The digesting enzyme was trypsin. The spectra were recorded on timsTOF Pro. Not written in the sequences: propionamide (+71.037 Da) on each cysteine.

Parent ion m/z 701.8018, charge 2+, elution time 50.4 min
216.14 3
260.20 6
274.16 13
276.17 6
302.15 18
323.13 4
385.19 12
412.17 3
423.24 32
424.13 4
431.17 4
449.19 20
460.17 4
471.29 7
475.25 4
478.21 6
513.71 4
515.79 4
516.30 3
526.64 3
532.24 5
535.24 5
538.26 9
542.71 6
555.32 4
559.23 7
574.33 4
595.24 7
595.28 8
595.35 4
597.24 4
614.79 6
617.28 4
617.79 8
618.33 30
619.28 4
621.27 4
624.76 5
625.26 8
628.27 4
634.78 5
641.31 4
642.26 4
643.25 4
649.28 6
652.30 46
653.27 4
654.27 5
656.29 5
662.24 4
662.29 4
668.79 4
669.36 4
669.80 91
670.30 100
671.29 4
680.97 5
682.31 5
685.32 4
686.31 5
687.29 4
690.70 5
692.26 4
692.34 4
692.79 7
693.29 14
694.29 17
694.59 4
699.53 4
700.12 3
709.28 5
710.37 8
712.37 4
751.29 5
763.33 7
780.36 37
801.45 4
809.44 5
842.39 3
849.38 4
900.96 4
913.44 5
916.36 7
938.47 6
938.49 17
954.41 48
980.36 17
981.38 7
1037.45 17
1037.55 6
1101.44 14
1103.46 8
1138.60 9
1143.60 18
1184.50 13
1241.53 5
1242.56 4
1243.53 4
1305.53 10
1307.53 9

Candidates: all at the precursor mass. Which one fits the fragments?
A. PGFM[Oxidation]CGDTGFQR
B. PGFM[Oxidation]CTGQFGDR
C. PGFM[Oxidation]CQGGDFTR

C

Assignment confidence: very strong, 99%
Explained peaks:
* 274.16 = a3+
* 276.17 = y2+
* 302.15 = b3+
* 423.24 = y3+
* 431.17 = b4-H2O+
* 449.19 = b4+
* 538.26 = y4+
* 542.71 = y9-NH3++
* 595.28 = y5+
* 621.27 = y11-CH4SO++
* 624.76 = y10++
* 652.30 = y6+
* 653.27 = y11++
* 669.80 = precursor-CH4SO++
* 670.30 = precursor-CH4SO++ isotope
* 692.79 = precursor-H2O++
* 693.29 = precursor-NH3++
* 751.29 = b6+
* 763.33 = y7-NH3+
* 780.36 = y7+
* 916.36 = b9-CH4SO+
* 954.41 = y8+
* 980.36 = b9+
* 1037.45 = y9-CH4SO+
* 1101.44 = y9+
* 1241.53 = y11-CH4SO+
* 1305.53 = y11+